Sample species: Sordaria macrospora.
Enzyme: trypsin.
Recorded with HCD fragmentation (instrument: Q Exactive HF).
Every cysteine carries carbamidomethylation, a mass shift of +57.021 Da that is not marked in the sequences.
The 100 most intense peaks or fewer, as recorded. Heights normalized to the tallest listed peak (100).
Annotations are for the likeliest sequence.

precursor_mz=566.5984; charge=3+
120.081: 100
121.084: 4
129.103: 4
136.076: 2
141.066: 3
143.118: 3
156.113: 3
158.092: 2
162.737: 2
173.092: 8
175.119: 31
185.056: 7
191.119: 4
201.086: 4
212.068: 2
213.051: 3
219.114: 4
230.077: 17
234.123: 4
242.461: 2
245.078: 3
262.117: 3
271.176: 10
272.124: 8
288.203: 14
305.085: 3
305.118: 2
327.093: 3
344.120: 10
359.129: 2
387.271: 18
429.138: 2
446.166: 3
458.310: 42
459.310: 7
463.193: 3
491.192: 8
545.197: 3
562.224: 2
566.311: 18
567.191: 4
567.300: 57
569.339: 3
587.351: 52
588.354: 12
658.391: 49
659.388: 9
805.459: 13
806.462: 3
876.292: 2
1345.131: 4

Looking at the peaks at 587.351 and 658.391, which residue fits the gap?
The spacing comes out at 71.040. That corresponds to alanine (A), residue mass 71.037.

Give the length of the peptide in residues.
A total of 15 residues.

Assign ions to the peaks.
- F immonium, 120.081
- F immonium iso1, 121.084
- y1-NH3, 158.092
- int AE-CO, 173.092
- y1, 175.119
- int FA-CO, 191.119
- int AE, 201.086
- b2-H2O, 212.068
- b2-NH3, 213.051
- int FA, 219.114
- b2, 230.077
- int NF-CO, 234.123
- int DE, 245.078
- int NF, 262.117
- y2-NH3, 271.176
- int AEA, 272.124
- y2, 288.203
- b3-NH3, 327.093
- b3, 344.120
- y3, 387.271
- y4, 458.310
- y4 iso1, 459.310
- a4, 463.193
- b4, 491.192
- b5-NH3, 545.197
- b5, 562.224
- y5-H2O, 569.339
- y5, 587.351
- y5 iso1, 588.354
- y6, 658.391
- y6 iso1, 659.388
- y7, 805.459
- y7 iso1, 806.462
- b8-NH3, 876.292

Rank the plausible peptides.
DNNFASDEFAEAVLR [high, 99%]

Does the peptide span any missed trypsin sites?
No.

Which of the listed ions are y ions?
y1, y2, y3, y4, y5, y6 and y7.